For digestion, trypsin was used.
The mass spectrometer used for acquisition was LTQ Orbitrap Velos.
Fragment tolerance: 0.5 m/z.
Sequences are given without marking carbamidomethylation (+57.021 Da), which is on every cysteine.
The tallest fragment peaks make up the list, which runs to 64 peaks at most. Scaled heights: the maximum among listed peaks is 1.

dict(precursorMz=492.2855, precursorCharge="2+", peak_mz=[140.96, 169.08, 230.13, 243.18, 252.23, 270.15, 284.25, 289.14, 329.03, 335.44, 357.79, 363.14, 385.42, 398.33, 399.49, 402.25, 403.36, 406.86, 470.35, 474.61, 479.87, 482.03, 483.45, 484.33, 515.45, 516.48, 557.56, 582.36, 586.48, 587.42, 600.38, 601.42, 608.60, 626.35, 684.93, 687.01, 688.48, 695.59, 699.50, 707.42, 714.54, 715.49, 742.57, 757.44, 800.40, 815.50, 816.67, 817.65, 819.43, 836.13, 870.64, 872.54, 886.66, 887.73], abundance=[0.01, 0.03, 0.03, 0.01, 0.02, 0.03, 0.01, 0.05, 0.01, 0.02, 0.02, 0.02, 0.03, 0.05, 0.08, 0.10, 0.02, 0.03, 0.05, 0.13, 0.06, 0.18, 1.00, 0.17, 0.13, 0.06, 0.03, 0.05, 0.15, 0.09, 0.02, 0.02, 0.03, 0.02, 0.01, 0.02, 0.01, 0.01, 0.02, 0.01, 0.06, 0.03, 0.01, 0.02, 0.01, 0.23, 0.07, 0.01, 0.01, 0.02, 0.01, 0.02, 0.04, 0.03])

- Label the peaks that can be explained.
  169.08 is b2, 252.23 is b3-H2O, 270.15 is b3, 289.14 is y2, 357.79 is y6^2, 385.42 is y3-NH3, 398.33 is b4, 402.25 is y3, 403.36 is y3+i, 483.45 is p-H2O^2, 515.45 is y4, 516.48 is y4+i, 582.36 is b6, 586.48 is y5, 714.54 is y6, 715.49 is y6+i, 815.50 is y7, 816.67 is y7+i, 886.66 is y8, 887.73 is y8+i

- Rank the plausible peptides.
  PATQALLNR
How sure: very high, 99%
Alternatives: none

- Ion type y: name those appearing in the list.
  y2, y3, y4, y5, y6, y7 and y8.

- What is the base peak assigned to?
  The ion at m/z 483.45 is p-H2O^2, corresponding to the whole peptide after loss of water.

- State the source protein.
  ATP synthase subunit alpha (atp1, A0A0A0UXY0, Populus trichocarpa), residues 415 to 423; it is shared, with other genes numbering 1.

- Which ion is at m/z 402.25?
  m/z 402.25 is labelled y3, which refers to the last 3 residues (LNR), charge 1+.